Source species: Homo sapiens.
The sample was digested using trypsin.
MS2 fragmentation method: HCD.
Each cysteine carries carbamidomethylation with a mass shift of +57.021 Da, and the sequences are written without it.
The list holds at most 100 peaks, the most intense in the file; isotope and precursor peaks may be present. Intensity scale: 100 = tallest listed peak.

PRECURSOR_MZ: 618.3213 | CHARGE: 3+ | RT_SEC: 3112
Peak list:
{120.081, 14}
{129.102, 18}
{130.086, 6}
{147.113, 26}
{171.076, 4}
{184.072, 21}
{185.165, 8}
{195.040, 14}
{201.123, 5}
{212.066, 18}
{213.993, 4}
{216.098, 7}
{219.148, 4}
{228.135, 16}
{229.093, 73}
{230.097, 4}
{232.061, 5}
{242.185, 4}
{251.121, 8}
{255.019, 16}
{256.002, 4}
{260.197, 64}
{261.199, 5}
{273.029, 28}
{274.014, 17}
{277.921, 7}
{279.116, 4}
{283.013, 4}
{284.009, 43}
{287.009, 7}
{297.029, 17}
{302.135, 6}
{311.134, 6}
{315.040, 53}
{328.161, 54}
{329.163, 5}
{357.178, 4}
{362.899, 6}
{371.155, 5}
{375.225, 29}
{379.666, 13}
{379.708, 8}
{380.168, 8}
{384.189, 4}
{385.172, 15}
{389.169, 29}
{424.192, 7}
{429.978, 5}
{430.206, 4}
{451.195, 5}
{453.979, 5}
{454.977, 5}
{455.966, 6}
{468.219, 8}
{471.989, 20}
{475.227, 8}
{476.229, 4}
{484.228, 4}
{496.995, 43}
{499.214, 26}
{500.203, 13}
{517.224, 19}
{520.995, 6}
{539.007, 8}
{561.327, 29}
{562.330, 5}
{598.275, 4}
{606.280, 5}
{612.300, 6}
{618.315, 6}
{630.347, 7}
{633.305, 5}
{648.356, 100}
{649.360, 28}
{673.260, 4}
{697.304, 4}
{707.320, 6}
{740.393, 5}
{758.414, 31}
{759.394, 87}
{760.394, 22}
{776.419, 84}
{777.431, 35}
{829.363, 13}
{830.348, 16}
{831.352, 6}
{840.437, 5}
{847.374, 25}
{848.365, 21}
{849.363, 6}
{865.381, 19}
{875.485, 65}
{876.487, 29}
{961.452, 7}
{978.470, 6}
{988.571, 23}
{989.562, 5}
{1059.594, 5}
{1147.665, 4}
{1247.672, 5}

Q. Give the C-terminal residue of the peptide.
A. Lysine, written K.

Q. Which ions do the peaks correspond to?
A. 147.11 (y1); 260.20 (y2); 375.23 (y3); 561.33 (y5); 648.36 (y6); 776.42 (y7); 875.49 (y8); 988.57 (y9); 1059.59 (y10); 1247.67 (y12); 229.09 (b2); 328.16 (b3); 475.23 (b4); 606.28 (b5); 707.32 (b6); 865.38 (b8); 978.47 (b9); 129.10 (y1-H2O); 130.09 (y1-NH3); 242.19 (y2-H2O); 630.35 (y6-H2O); 758.41 (y7-H2O); 759.39 (y7-NH3); 379.71 (y7-H2O(2+)); 212.07 (b2-NH3); 311.13 (b3-NH3); 847.37 (b8-H2O); 848.37 (b8-NH3); 961.45 (b9-NH3); 618.32 (p(3+)); 216.10 (int QS); 228.14 (int VQ); 251.12 (int FM-CO); 279.12 (int FM); 302.14 (int SVD); 389.17 (int SSVD); 120.08 (imm F); 230.10 (b2 13C); 261.20 (y2 13C); 329.16 (b3 13C); 476.23 (b4 13C); 562.33 (y5 13C); 649.36 (y6 13C); 760.39 (y7-NH3 13C); 849.36 (b8-NH3 13C); 876.49 (y8 13C)

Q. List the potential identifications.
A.
1) NNVFMTSALVQSSVDIK (confidence 99%)

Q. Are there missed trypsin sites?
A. No missed cleavages.